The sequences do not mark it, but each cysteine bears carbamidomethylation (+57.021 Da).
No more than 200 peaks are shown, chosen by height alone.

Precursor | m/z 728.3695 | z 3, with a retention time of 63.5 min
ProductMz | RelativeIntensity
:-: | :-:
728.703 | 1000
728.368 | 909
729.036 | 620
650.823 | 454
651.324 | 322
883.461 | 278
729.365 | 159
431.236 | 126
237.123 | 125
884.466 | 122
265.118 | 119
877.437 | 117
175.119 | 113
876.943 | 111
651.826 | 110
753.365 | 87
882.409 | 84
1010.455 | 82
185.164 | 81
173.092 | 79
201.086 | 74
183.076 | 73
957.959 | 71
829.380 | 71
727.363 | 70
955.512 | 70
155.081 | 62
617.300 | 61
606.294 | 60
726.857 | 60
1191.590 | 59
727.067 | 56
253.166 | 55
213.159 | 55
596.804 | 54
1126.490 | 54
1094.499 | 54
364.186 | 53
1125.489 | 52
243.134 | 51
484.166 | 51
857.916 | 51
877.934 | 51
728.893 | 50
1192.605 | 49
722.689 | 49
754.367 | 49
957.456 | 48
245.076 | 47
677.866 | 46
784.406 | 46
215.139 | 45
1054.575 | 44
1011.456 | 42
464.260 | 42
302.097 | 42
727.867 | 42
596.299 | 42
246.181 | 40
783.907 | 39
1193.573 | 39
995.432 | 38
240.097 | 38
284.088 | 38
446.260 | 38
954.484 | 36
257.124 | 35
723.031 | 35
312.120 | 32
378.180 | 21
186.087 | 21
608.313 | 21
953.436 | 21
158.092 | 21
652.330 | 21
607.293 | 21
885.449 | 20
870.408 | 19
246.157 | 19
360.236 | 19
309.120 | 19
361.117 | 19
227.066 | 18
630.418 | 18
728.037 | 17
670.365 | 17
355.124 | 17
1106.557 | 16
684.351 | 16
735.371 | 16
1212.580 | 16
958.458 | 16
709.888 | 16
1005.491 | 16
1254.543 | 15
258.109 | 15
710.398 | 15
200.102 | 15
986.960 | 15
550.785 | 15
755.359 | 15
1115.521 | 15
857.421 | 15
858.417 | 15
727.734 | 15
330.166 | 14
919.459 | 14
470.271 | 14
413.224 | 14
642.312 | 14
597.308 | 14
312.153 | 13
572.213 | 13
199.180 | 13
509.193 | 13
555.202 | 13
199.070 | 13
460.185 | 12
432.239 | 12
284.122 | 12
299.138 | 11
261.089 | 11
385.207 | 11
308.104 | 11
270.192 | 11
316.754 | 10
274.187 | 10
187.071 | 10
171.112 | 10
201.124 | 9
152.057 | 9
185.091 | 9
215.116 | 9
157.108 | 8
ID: LRAEAQVDAPFRPDADQAGR - 90%
Molecular formula: C92H147N31O31
Cleavages seen: 7 of 19
From protein: Aminopeptidase N (pepN, Q5LPK7)
Precursor neutral mass: 2182.087 Da
Residues the ladder does not order: L1-R2, A3-E4, A5-D8, A9-R12, P13-D14, A15-D16, Q17-G19
Interpreted peaks: 157.11: y1-H2O; 158.09: y1-NH3; 175.12: y1; 215.12: y2-NH3; 253.17: b2-NH3; 257.12: internal QAG; 265.12: y5-NH3++; 270.19: b2; 284.12: internal DAP; 302.10: internal DAD; 413.22: y4-H2O; 431.24: y4; 432.24: y4 iso1; 470.27: b4; 606.29: y11-H2O++; 617.30: y6; 642.31: y12-NH3++; 650.82: y12++; 651.32: y12++ iso1; 651.83: y12++ iso2; 652.33: y12++ iso3; 677.87: b12++; 684.35: internal PFRPDA; 722.69: precursor-NH3+++; 728.37: precursor+++; 728.70: precursor+++ iso1; 729.04: precursor+++ iso2; 729.37: precursor+++ iso3; 783.91: b14++; 784.41: b14++ iso1; 829.38: y8; 857.42: y16++; 876.94: b16++; 877.44: b16++ iso1; 877.93: b16++ iso2; 883.46: b8; 884.47: b8 iso1; 957.46: y18++; 957.96: y18++ iso1; 958.46: y18++ iso2; 1115.52: y10-NH3; 1212.58: y11-NH3
Further peaks fit a co-eluting peptide: TYVVTENCIACK (2+), giving 364.19: b3; 378.18: y3; 995.43: y8; 1094.50: y9

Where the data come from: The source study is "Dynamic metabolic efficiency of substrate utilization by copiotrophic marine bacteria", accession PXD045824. Species in the dataset: Alteromonas macleodii and Ruegeria pomeroyi DSS-3. The sample: strain: DSS-3; material: cells; medium: acetate. Digestion was done with trypsin. Measured on Orbitrap Fusion.